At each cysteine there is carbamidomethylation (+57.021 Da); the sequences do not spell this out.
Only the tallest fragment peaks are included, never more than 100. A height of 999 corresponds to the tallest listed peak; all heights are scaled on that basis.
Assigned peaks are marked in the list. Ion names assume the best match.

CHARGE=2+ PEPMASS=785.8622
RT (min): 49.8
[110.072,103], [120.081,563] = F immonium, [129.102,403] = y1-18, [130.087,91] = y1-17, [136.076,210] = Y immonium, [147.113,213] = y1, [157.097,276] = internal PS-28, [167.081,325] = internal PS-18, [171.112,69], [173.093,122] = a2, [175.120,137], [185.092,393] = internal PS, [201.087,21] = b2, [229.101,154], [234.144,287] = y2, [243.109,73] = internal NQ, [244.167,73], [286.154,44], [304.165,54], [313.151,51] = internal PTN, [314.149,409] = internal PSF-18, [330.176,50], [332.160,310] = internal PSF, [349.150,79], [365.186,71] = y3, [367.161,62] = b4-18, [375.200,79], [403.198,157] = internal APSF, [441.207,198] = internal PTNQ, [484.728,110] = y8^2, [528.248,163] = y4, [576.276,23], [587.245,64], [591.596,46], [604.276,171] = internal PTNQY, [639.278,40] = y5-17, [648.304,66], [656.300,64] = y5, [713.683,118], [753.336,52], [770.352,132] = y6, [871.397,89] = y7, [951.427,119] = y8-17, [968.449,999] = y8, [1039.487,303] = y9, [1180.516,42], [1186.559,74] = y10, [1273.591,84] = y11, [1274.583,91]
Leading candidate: EAPSFAPTNQYMSK (99%)
Formula: C69H103N17O23S; Measured neutral mass: 1569.710 Da; Residues whose order the peaks leave open: E1-A2

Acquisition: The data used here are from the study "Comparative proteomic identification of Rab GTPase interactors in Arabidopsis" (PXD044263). The material is from Arabidopsis thaliana. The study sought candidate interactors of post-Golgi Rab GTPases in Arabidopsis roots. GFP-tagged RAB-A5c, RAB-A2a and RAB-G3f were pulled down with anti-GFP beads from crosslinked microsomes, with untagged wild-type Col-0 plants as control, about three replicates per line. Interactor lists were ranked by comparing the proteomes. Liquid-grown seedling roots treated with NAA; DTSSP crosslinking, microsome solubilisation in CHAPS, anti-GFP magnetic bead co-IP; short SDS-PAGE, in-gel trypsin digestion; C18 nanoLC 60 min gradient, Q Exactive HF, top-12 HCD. Enzyme: trypsin.